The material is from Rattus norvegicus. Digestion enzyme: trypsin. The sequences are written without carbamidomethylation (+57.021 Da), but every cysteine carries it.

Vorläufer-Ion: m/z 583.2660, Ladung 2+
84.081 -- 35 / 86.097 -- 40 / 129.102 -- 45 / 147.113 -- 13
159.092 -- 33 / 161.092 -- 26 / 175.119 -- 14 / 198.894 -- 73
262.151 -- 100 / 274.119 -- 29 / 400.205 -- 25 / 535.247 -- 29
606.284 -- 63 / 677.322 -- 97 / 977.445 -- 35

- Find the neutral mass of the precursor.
  The neutral mass is 1164.517 Da, from (m/z − 1.00728) × 2.

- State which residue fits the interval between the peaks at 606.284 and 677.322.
  Measured gap 71.038 versus residue mass 71.037: a match to alanine (A).

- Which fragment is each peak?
  y1 +R 175.119, y2 +S 262.151, y5 +ASD 535.247, y6 +A 606.284, y7 +A 677.322, y10 +GGW 977.445, a2 161.092, imm. W 159.092

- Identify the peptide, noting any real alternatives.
  TSGGWAAASDSR
Confidence: confident

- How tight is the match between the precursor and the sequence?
  The calculated value is m/z 583.2653, and the resulting error is +1.3 ppm.

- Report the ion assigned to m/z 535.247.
  The ion y5 gives the peak at m/z 535.247; it corresponds to the last 5 residues (ASDSR), charge 1+.